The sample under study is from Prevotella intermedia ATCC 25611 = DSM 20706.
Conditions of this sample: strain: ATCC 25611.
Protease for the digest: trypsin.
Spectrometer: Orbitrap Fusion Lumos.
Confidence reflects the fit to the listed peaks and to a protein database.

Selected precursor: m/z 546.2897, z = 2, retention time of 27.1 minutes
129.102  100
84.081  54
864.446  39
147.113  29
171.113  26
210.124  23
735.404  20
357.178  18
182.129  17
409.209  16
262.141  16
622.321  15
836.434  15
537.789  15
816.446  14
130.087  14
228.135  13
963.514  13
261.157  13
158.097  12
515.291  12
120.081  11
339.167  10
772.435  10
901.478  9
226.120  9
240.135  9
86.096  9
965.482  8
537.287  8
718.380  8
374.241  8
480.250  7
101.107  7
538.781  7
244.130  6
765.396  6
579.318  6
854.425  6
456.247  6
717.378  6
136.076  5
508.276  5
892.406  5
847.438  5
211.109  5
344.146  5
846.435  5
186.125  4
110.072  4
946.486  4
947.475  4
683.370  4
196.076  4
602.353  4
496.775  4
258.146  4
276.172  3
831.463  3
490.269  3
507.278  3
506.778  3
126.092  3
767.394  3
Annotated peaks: 147.113 (y1), 262.141 (y2), 409.209 (y3), 508.276 (y4), 622.321 (y5), 735.404 (y6), 864.446 (y7), 496.775 (y8^2+), 228.135 (b2), 357.178 (b3), 683.370 (b6), 129.102 (y1-H2O), 130.087 (y1-NH3), 244.130 (y2-H2O), 490.269 (y4-H2O), 718.380 (y6-NH3), 846.435 (y7-H2O), 210.124 (b2-H2O), 211.109 (b2-NH3), 339.167 (b3-H2O), 537.287 (precursor-H2O^2+), 456.247 (int EINV), 84.081 (immonium K-NH3), 86.096 (immonium L/I), 101.107 (immonium K), 120.081 (immonium F)
Likeliest peptide: [Acetyl]-GKEINVFDK (0.85)
Modified residues: acetylation on the N-terminus
Precursor mass error: -0.9 ppm
Matched intensity: 60%